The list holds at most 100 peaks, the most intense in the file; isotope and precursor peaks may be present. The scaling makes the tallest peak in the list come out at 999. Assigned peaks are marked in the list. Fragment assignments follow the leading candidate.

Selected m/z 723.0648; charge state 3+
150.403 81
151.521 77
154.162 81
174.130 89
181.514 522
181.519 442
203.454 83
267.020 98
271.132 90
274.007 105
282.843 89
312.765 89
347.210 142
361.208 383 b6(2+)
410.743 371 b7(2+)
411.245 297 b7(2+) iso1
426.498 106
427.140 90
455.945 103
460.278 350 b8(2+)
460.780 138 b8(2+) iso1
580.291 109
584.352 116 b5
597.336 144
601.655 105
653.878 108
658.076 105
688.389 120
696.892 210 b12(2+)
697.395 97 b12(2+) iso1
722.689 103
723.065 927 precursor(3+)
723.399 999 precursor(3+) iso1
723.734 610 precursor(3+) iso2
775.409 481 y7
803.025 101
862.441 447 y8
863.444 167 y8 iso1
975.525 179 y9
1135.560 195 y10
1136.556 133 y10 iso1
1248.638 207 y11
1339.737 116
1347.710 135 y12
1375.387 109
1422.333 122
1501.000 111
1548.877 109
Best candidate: VRTNLHVVLC[Carbamidomethyl]LSPVGEAFR, probability 90%
Modifications: carbamidomethylation on C10
Precursor mass error: -0.3 ppm
Cleavages seen: 8 of 18
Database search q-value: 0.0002

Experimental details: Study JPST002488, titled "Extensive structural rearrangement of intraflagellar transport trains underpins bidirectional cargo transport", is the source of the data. Taxonomy: Chlamydomonas reinhardtii. Sample details: strain: CC-4422 (dhc1b-3, mt+); genotype: dhc1b-3 temperature-sensitive dynein-2 heavy chain mutant; material: cilia; treatment: 34 °C for 10 hours, in situ DSSO cross-linking; medium: Tris-acetate-phosphate (TAP); extract: DSSO cross-linked peptides, size exclusion chromatography fraction; fraction: SEC C4. Protein digestion was performed with trypsin. Run on Orbitrap Eclipse.